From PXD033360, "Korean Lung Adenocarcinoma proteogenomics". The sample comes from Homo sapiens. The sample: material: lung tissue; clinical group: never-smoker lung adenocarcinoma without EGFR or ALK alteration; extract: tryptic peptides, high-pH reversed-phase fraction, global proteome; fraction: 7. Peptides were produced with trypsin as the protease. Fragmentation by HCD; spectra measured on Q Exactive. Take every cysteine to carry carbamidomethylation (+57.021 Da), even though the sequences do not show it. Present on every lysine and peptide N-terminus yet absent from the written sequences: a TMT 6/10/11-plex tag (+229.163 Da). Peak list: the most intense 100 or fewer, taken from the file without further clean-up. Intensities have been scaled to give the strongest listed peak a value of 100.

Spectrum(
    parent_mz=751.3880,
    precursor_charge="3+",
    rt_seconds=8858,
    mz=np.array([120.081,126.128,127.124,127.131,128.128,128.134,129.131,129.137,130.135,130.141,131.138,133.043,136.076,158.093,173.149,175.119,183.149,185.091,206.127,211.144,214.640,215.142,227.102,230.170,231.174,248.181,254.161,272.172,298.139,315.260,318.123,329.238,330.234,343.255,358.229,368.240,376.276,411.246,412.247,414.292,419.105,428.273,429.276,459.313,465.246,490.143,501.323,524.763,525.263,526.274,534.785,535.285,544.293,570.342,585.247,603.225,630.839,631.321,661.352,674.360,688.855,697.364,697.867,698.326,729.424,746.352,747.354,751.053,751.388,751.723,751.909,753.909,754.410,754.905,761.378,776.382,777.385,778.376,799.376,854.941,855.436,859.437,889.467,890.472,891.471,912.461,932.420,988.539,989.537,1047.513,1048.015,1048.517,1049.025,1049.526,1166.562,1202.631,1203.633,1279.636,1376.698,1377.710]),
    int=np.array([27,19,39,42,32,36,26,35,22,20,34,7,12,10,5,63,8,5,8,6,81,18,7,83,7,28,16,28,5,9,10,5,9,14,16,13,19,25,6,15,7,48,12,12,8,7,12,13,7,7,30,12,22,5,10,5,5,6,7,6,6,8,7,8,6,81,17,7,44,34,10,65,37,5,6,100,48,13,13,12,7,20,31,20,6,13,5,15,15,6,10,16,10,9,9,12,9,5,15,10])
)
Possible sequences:
* QADSDIPLDRLTISYCR (confidence 99%)
Formula: C93[13C]4H159N26[15N]O32S | Theoretical neutral mass: 2251.1470 Da | Intensity explained: 54% | Bond coverage: 11 of 16 | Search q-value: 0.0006 | Source protein: Large ribosomal subunit protein mL62 (MRPL58, Q14197) | Residues: 67-83 | Protein's organism: Homo sapiens | Precursor neutral mass: 2251.142 Da | Stretches of unproven order: A2-D3, P7-D9, S14-C16
Peak assignments:
  230.17 whole tag
  746.35 b5
  753.91 y12^2
  175.12 y1
  751.39 prec^3
  127.13 reporter ion
  127.12 reporter ion
  754.41 y12^2+i
  128.13 reporter ion
  129.14 reporter ion
  131.14 reporter ion
  751.72 prec^3+i
  128.13 reporter ion
  534.79 y8^2
  129.13 reporter ion
  544.29 b3
  130.14 reporter ion
  859.44 b6
  130.14 reporter ion
  126.13 reporter ion
  747.35 b5+i
  358.23 b1
  1376.70 y11-NH3
  912.46 y7
  799.38 y6
  854.94 y14^2
  535.29 y8^2+i
  136.08 Imm-Y
  158.09 y1-NH3
  1377.71 y11-NH3+i
  318.12 y2-NH3
  585.25 y4
  330.23 a1
  1166.56 y9-NH3
  697.36 y11^2
  698.33 y5
  855.44 y14^2+i
  697.87 y11^2+i
  133.04 Imm-C(cam)
  231.17 whole tag+i
  688.86 y11-NH3^2
  631.32 b4
  1279.64 y10-NH3
  754.91 y12^2+2i